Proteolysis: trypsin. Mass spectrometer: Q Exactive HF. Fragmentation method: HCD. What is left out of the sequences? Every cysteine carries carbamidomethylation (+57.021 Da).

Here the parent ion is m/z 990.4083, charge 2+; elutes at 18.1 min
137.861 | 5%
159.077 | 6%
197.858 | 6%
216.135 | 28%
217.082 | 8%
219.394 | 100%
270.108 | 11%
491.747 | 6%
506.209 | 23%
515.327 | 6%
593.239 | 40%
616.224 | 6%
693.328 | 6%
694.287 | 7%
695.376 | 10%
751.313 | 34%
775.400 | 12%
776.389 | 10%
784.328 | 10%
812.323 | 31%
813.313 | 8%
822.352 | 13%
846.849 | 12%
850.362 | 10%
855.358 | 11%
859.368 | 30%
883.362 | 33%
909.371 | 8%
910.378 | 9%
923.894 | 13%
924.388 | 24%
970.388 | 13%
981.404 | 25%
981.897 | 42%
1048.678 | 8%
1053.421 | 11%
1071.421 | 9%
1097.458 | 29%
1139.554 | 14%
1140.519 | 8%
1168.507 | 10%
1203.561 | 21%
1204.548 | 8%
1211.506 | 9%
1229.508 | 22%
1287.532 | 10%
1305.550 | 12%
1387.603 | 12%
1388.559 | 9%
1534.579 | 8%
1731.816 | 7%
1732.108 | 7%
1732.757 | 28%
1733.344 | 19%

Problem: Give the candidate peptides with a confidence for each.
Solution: ASESANDHASTSAGTSKDED
Reliability: very strong

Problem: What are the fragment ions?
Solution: 506.209 y4, 593.239 y5, 694.287 y6, 751.313 y7, 822.352 y8, 909.371 y9, 1097.458 y11, 1168.507 y12, 1305.550 y13, 846.849 y17(2+), 159.077 b2, 812.323 b8, 883.362 b9, 970.388 b10, 1071.421 b11, 1229.508 b13, 859.368 b18(2+), 923.894 b19(2+), 1287.532 y13-H2O, 270.108 b3-H2O, 1053.421 b11-H2O, 1211.506 b13-H2O, 850.362 b18-H2O(2+), 784.328 a8, 855.358 a9, 981.404 precursor-H2O(2+), 981.897 precursor-NH3(2+), 216.135 internal SK, 217.082 internal SE, 910.378 y9 iso1, 924.388 b19(2+) iso1

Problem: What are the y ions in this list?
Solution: y4, y5, y6, y7, y8, y9, y11, y12, y13 and y17.

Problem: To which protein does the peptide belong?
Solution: Coronin (coro, A0A0B4KEJ7), residues 516 to 535.

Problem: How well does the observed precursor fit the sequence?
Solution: Theoretical m/z = 990.4067, thus error = +1.6 ppm.